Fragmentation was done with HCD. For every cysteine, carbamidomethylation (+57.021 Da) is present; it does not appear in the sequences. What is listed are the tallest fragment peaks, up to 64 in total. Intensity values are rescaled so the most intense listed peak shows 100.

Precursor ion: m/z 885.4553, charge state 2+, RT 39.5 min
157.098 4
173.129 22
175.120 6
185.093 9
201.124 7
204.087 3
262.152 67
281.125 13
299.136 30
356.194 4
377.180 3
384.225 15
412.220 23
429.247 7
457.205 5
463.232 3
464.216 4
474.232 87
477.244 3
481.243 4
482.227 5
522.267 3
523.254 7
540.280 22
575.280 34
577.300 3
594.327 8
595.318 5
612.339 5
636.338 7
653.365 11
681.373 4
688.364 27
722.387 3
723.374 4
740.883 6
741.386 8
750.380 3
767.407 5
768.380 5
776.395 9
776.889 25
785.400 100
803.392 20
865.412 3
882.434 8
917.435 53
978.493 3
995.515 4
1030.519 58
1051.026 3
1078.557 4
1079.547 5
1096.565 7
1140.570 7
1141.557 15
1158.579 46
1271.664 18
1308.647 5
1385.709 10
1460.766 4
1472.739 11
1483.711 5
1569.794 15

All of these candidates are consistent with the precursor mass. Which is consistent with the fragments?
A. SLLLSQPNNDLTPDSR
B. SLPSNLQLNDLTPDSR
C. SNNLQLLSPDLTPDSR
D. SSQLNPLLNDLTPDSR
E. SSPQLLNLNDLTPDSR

SLPSNLQLNDLTPDSR, candidate B. A count of matched b and y ions gives 11 for A, 18 for B, 7 for C, 9 for D and 9 for E.

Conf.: 99%
Annotated peaks:
- internal-PS-CO, 157.098
- a2, 173.129
- y1, 175.120
- internal-PS, 185.093
- b2, 201.124
- y2, 262.152
- internal-PSN-H2O, 281.125
- internal-PSN, 299.136
- internal-NLQ, 356.194
- y3, 377.180
- internal-LPSN, 412.220
- y4-NH3, 457.205
- y4, 474.232
- b5-H2O, 481.243
- b5-NH3, 482.227
- internal-PSNLQ, 540.280
- y5, 575.280
- b6-H2O, 594.327
- b6, 612.339
- y11++, 636.338
- internal-PSNLQL, 653.365
- y6, 688.364
- b7-H2O, 722.387
- b7-NH3, 723.374
- y14-H2O++, 776.395
- y14-NH3++, 776.889
- y14++, 785.400
- y7, 803.392
- y8, 917.435
- y9, 1030.519
- y10-H2O, 1140.570
- y10-NH3, 1141.557
- y10, 1158.579
- y11, 1271.664
- y12, 1385.709
- y13, 1472.739
- y14, 1569.794